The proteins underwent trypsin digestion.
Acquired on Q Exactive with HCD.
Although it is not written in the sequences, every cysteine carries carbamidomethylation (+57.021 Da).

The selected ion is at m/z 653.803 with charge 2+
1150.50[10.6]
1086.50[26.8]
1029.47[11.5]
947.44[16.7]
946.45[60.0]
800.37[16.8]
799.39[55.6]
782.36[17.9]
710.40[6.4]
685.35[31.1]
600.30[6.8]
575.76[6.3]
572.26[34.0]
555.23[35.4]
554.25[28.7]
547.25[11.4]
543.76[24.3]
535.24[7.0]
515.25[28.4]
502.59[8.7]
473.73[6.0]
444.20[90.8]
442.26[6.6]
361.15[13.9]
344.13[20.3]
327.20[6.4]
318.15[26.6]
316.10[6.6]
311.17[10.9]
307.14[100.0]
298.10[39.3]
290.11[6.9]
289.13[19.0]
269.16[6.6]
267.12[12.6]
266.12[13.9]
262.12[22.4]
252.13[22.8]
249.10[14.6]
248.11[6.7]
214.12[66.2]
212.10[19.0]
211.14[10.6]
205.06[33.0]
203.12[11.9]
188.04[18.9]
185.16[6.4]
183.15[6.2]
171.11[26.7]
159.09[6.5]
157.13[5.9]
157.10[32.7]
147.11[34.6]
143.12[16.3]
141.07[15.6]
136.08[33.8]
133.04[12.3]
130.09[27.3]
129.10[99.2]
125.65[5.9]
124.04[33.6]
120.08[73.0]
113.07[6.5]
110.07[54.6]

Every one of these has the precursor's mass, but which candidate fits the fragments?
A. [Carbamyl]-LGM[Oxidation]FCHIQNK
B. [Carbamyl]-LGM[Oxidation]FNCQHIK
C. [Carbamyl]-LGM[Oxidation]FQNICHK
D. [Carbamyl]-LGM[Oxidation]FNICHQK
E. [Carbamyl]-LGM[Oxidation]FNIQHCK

Answer: E

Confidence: fairly high
Interpreted peaks: 307.14 y2, 129.10 a1, 444.20 y3, 120.08 imm(F), 214.12 b2, 946.45 y7, 799.39 y6, 110.07 imm(H), 298.10 HC internal, 555.23 y4-NH3, 147.11 y1, 572.26 y4, 205.06 GM[Oxidation] internal, 157.10 b1, 685.35 y5, 554.25 y4-H2O, 130.09 y1-NH3, 543.76 y9-CH4SO 2+, 262.12 FN internal, 289.13 y2-H2O, 782.36 y6-NH3, 266.12 QH internal, 361.15 b3, 133.04 imm(C(cam)), 547.25 y8 2+, 1150.50 y9, 290.11 y2-NH3, 575.76 y9 2+, 473.73 y7 2+